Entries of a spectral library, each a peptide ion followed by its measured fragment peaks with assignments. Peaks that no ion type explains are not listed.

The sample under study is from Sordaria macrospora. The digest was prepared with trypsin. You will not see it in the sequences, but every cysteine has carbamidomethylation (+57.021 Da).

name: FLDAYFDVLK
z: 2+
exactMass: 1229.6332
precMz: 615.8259
mz_values: [120.081, 129.102, 130.087, 136.076, 147.113, 187.072, 201.124, 229.119, 233.165, 235.107, 260.198, 261.160, 263.103, 300.156, 350.136, 359.266, 362.172, 376.187, 426.167, 474.292, 525.236, 621.362, 784.422, 855.463, 970.495, 1083.570]
intensity_values: [999, 53, 36, 94, 61, 12, 26, 41, 752, 33, 77, 146, 13, 38, 98, 89, 48, 106, 112, 79, 11, 114, 129, 131, 532, 55]
ion: ["F immonium", "y1-H2O", "y1-NH3", "Y immonium", "y1", "int DA", "int LD-CO", "int LD", "a2", "int AY", "y2", "b2", "int FD", "int LDA", "int DAY", "y3", "int FDV", "b3", "int YFD", "y4", "int YFDV", "y5", "y6", "y7", "y8", "y9"]
Certainty: 99%

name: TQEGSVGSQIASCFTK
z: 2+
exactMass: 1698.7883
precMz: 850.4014
mz_values: [147.113, 202.118, 212.103, 213.087, 230.113, 248.160, 256.092, 274.103, 315.129, 359.156, 395.227, 485.198, 503.208, 555.260, 584.271, 642.291, 713.326, 826.411, 937.439, 954.466, 1041.505, 1080.521, 1098.524, 1197.593, 1284.624, 1341.648, 1452.679, 1470.687]
intensity_values: [32, 28, 53, 32, 471, 63, 34, 28, 27, 124, 60, 59, 33, 145, 64, 265, 370, 207, 39, 98, 204, 53, 999, 275, 174, 354, 123, 452]
ion: ["y1", "a2", "b2-H2O", "b2-NH3", "b2", "y2", "int EGS-H2O", "int EGS", "int QEG", "b3", "y3", "b5-H2O", "b5", "y4", "b6-H2O", "y5", "y6", "y7", "y8-NH3", "y8", "y9", "y10-H2O", "y10", "y11", "y12", "y13", "y14-H2O", "y14"]
Certainty: 99%

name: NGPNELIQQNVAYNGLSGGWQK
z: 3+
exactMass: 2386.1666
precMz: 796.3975
mz_values: [212.103, 243.109, 275.172, 371.166, 461.253, 470.235, 495.183, 512.207, 575.294, 608.265, 625.292, 662.327, 721.352, 738.377, 775.408, 832.430, 849.412, 866.431, 929.451, 946.472, 994.496, 1091.514, 1092.513, 1108.536, 1109.537, 1163.548, 1180.573, 1207.599, 1279.638]
intensity_values: [102, 127, 105, 140, 99, 81, 153, 162, 352, 281, 216, 774, 306, 343, 214, 629, 88, 204, 172, 633, 210, 134, 313, 302, 999, 247, 969, 242, 203]
ion: ["int PN", "int QN", "y2", "int QQN", "y3", "int QQNV", "b5-NH3", "b5", "y5", "b6-NH3", "b6", "y6", "b7-NH3", "b7", "y7", "y8", "b8-NH3", "b8", "y9-NH3", "y9", "b9", "b10-NH3", "y10-NH3", "b10", "y10", "y11-NH3", "y11", "b11", "y12"]
Certainty: 99%

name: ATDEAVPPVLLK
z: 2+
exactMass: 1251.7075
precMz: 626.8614
mz_values: [129.102, 145.097, 147.113, 155.081, 171.112, 173.092, 201.087, 217.082, 245.076, 260.197, 270.108, 288.120, 294.181, 316.113, 346.126, 373.279, 389.167, 399.151, 407.265, 415.183, 417.161, 470.186, 488.196, 520.350, 569.255, 569.404, 666.456, 765.525, 836.563, 965.600, 1080.634]
intensity_values: [17, 62, 25, 48, 18, 82, 26, 51, 111, 20, 74, 43, 59, 172, 34, 40, 21, 52, 94, 23, 76, 46, 62, 89, 25, 46, 999, 147, 92, 41, 63]
ion: ["y1-H2O", "a2", "y1", "b2-H2O", "int AV", "b2", "int EA", "int TD", "int DE", "y2", "b3-H2O", "b3", "int VPP", "int DEA", "int TDE", "y3", "a4", "b4-H2O", "int PPVL", "int DEAV", "b4", "b5-H2O", "b5", "int PPVLL", "b6-H2O", "y5", "y6", "y7", "y8", "y9", "y10"]
Certainty: 99%

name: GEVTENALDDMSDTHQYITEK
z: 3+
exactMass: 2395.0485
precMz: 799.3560
mz_values: [183.113, 186.088, 187.071, 201.124, 203.103, 229.118, 231.097, 258.145, 276.156, 286.140, 345.140, 369.178, 377.202, 387.188, 416.179, 490.286, 653.352, 781.409, 848.367, 918.467, 996.927, 1019.509, 1134.528, 1221.573, 1582.681, 1583.674, 1695.736]
intensity_values: [153, 121, 999, 350, 138, 157, 272, 268, 132, 247, 117, 141, 607, 216, 199, 193, 299, 275, 123, 269, 118, 319, 224, 654, 285, 392, 137]
ion: ["int VT-H2O", "int NA", "b2", "int VT", "int TE-CO", "int EV", "int TE", "a3", "y2", "b3", "int TEN", "b4-H2O", "y3", "b4", "int TENA", "y4", "y5", "y6", "y14++", "y7", "y17-NH3++", "y8", "y9", "y10", "y13", "y13 M+1", "y14"]
Certainty: 99%